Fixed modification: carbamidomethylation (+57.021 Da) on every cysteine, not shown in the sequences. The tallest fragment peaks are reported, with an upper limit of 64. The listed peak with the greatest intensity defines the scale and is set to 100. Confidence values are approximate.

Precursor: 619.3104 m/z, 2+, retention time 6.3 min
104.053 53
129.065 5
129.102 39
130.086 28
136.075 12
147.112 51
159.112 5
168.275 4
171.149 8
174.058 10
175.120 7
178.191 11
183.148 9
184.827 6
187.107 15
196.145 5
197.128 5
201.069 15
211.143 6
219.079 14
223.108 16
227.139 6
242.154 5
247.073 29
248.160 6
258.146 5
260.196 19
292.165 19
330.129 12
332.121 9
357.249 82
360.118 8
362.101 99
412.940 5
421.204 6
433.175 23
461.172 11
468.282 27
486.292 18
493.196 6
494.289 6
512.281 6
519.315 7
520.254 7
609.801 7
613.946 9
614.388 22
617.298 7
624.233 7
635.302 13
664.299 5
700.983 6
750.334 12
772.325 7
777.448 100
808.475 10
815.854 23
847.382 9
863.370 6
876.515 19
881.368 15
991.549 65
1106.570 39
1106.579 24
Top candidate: MDDVYKEPLK (confidence 99%)
Mods: none
Chemical formula: C55H88N12O18S
Theoretical neutral mass: 1236.6060 Da
Cleavages seen: 9 of 9
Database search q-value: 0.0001
Order taken from the database: none
Peak assignments: 777.448 [y6], 362.101 [b3], 357.249 [y3], 991.549 [y8], 104.053 [M immonium], 147.112 [y1], 129.102 [y1-H2O], 1106.570 [y9], 247.073 [b2], 130.086 [y1-NH3], 468.282 [y4-H2O], 433.175 [a4], 614.388 [y5], 876.515 [y7], 292.165 [int(YK)], 260.196 [y2], 486.292 [y4], 881.368 [b7], 219.079 [a2], 136.075 [Y immonium], 330.129 [int(DDV)], 461.172 [b4], 183.148 [int(PL-CO)], 624.233 [b5], 211.143 [int(PL)], 421.204 [int(YKE)], 258.146 [int(KE)]

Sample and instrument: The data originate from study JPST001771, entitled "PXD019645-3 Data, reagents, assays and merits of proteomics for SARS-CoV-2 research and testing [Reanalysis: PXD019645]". Sample details: material: cells. The digesting enzyme was trypsin. Spectrometer: Orbitrap Fusion Lumos.